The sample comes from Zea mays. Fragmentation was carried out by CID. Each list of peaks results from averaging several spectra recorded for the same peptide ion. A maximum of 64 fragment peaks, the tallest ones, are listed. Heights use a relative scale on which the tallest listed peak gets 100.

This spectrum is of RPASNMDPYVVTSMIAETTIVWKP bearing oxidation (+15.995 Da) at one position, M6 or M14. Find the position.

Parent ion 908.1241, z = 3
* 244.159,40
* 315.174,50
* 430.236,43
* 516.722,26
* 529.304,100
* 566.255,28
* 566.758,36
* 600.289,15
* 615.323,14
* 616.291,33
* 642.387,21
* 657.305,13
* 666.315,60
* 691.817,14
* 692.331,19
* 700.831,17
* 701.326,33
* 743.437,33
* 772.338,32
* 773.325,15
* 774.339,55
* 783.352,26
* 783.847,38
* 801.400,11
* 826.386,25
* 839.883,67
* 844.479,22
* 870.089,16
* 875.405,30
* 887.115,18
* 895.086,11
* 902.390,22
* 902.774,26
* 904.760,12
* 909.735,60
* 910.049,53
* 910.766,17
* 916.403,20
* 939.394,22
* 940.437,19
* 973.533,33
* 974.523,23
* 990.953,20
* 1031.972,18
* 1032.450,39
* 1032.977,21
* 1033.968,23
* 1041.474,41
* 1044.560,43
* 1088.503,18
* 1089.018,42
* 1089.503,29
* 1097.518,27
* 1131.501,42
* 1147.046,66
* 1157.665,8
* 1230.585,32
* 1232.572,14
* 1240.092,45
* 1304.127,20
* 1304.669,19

M14, not M6, is consistent with b(12)++ at 666.315, b(10)+ at 1131.501 and b(11)+ at 1230.585. The modification resides on M14; written in full, RPASNMDPYVVTSM[+15.9949]IAETTIVWKP.

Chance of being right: 98%
Labelled peaks:
244.159: y(2)+
315.174: int. WK
430.236: y(3)+
516.722: b(9)++
529.304: y(4)+
566.255: b(10)++
566.758: b(10)++ iso1
642.387: y(5)+
657.305: b(6)+
666.315: b(12)++
700.831: b(13)-H2O++
701.326: b(13)-NH3++
743.437: y(6)+
772.338: b(7)+
774.339: b(14)-H2O++
783.352: b(14)++
783.847: b(14)++ iso1
839.883: b(15)++
844.479: y(7)+
875.405: b(16)++
973.533: y(8)+
974.523: y(8)+ iso1
1031.972: b(19)-H2O++
1032.450: b(9)+
1044.560: y(9)+
1088.503: b(20)-H2O++
1089.018: b(20)-NH3++
1089.503: b(20)-NH3++ iso1
1097.518: b(20)++
1131.501: b(10)+
1147.046: b(21)++
1157.665: y(10)+
1230.585: b(11)+
1240.092: b(22)++
1304.127: b(23)++
1304.669: y(11)+